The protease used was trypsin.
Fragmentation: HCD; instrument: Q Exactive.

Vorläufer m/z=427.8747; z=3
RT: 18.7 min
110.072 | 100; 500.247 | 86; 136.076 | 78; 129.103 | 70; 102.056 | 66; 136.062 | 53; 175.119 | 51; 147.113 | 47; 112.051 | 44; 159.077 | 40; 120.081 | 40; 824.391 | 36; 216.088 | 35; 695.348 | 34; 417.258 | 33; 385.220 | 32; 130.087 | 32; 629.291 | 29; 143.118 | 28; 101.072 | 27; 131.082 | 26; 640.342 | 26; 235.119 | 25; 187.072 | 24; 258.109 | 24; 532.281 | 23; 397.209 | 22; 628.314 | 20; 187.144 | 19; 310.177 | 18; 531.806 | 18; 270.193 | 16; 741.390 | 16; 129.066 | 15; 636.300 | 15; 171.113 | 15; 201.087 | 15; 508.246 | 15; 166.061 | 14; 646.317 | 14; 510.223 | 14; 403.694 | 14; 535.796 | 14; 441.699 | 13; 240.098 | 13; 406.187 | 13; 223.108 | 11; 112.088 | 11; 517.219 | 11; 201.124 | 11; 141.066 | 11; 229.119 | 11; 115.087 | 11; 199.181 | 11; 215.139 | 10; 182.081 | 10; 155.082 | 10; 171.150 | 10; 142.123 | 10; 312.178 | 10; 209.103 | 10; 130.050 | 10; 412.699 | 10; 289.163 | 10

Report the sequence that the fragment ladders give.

The neutral mass calculated from the precursor m/z 427.8747 and charge 3+ is 1280.602 Da.

We read the y series from the C-terminus, starting from water plus a proton (19.018):
y1 147.113: +128.095 = K
y2 310.177: +163.064 = Y
y3 397.209: +87.032 = S
Intact peptide (MH+) less the final y ion: 884.40 = a gap, left open

b ions: N-terminus first, starting mass one proton (1.007):
b2 270.193: +269.186 = a gap consistent with L/I + R
b3 385.220: +115.027 = D
b4 500.247: +115.027 = D
b5 629.291: +129.044 = E

b 629.291 plus y 397.209 differs from the neutral mass plus two protons by 256.12 = a gap consistent with Q + Q

From these steps alone: [gap 269.186]DDE[gap 256.12]SYK.

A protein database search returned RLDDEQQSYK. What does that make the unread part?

269.186 Da is RL, whose residues add up to 269.185.
256.12 Da is QQ, whose residues add up to 256.117.
Total: 1280.600 Da calculated, 1280.602 Da from the precursor.

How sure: firm
Fragment matches:
500.25	b4
136.08	Y immonium
129.10	y1-H2O
102.06	E immonium
147.11	y1
385.22	b3
130.09	y1-NH3
629.29	b5
101.07	Q immonium
397.21	y3
310.18	y2
270.19	b2
636.30	y5-NH3
508.25	y4-NH3
112.09	R-NH3 immonium